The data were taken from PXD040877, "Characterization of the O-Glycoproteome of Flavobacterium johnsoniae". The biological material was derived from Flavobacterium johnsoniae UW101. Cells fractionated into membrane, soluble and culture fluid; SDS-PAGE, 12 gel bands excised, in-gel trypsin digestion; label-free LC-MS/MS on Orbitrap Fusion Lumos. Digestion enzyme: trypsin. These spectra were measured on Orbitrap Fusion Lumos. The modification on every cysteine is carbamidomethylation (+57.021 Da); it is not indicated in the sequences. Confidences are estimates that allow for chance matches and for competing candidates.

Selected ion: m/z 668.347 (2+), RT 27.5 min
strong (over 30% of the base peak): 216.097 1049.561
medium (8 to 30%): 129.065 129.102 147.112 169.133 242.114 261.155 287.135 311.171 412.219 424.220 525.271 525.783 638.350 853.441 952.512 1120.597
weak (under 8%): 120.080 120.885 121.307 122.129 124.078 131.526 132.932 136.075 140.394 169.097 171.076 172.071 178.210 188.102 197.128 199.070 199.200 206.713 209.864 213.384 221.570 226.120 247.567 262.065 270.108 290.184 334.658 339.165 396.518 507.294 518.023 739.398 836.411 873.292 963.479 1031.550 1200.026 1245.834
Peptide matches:
  TNAPVNTITYNK (99%)
Modified residues: none; Chemical formula: C58H94N16O20; Explained intensity: 71%; Cleavages seen: 10 of 11; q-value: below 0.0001; Protein's organism: Flavobacterium johnsoniae; Precursor neutral mass: 1334.679 Da
Interpreted peaks: {"129.10": "y1-H2O", "136.08": "imm. Y", "147.11": "y1", "169.10": "internal AP", "169.13": "internal PV-CO", "188.10": "a2", "197.13": "internal PV", "199.07": "b2-NH3", "216.10": "b2", "261.16": "y2", "270.11": "b3-NH3", "287.14": "b3", "311.17": "internal PVN", "412.22": "internal PVNT", "424.22": "y3", "525.27": "y4", "638.35": "y5", "739.40": "y6", "836.41": "y7-NH3", "853.44": "y7", "952.51": "y8", "1031.55": "y9-H2O", "1049.56": "y9", "1120.60": "y10"}